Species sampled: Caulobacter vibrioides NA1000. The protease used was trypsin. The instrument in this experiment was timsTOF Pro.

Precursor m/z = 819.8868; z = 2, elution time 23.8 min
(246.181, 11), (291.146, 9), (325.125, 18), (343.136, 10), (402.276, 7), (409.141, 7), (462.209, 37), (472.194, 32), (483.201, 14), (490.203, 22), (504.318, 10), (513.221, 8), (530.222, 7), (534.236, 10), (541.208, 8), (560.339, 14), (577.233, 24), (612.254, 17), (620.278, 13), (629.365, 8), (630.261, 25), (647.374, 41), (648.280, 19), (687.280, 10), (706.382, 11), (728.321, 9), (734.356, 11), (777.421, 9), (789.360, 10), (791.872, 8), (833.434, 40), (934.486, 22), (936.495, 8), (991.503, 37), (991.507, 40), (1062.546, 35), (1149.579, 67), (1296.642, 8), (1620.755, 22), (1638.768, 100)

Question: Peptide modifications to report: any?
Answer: Nope.

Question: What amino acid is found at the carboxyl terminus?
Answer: K (lysine).

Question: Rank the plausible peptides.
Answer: GGGGGGFSAGTGESGTGVVK (confident)

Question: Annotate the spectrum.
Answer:
  246.181 y(2)
  325.125 b(6)-18
  343.136 b(6)
  402.276 y(4)
  462.209 a(7)
  472.194 b(7)-18
  490.203 b(7)
  560.339 y(6)
  577.233 b(8)
  620.278 a(9)
  629.365 y(7)-18
  630.261 b(9)-18
  647.374 y(7)
  648.280 b(9)
  687.280 b(10)-18
  734.356 y(17)^2+
  833.434 y(9)
  934.486 y(10)
  991.507 y(11)
  1062.546 y(12)
  1149.579 y(13)
  1296.642 y(14)
  1638.768 precursor

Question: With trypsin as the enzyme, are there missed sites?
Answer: No missed sites.

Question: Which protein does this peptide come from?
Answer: Cold shock protein (cspC, D9HP82), residues 95 to 114.

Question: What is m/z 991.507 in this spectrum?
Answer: It is y(11) at m/z 991.507: the last 11 residues (GTGESGTGVVK), charge 1+.

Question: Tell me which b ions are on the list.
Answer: b6, b7, b8 and b9.